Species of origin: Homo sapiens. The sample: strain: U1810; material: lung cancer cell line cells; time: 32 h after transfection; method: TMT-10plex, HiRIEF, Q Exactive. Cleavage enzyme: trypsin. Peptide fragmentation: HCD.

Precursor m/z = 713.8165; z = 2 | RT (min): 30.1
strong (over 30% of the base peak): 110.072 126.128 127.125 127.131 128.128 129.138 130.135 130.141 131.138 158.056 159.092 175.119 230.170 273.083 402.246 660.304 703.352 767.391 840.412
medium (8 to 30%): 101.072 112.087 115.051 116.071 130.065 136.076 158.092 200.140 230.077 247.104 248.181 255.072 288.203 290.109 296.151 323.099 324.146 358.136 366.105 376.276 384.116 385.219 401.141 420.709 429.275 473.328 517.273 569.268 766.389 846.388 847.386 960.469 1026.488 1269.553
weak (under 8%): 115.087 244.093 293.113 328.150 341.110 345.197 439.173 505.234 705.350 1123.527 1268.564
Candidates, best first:
1. [Carbamyl]-NDQWHWDNIR | high, 99%
Mass error: +0.7 ppm
Taxon: Homo sapiens
Precursor neutral mass: 1425.618 Da
Residues whose order the peaks leave open: none
Fragment matches: 101.072 -> imm. Q | 110.072 -> imm. H | 112.087 -> imm. R-NH3 | 158.056 -> b1 | 158.092 -> y1-NH3 | 159.092 -> imm. W | 175.119 -> y1 | 230.077 -> int DN | 244.093 -> int DQ | 255.072 -> b2-H2O | 273.083 -> b2 | 288.203 -> y2 | 296.151 -> int WH-CO | 324.146 -> int WH | 384.116 -> b3-NH3 | 385.219 -> y3-NH3 | 401.141 -> b3 | 402.246 -> y3 | 420.709 -> y6++ | 439.173 -> int HWD | 505.234 -> y7-NH3++ | 517.273 -> y4 | 569.268 -> y8-NH3++ | 703.352 -> y5 | 840.412 -> y6 | 1026.488 -> y7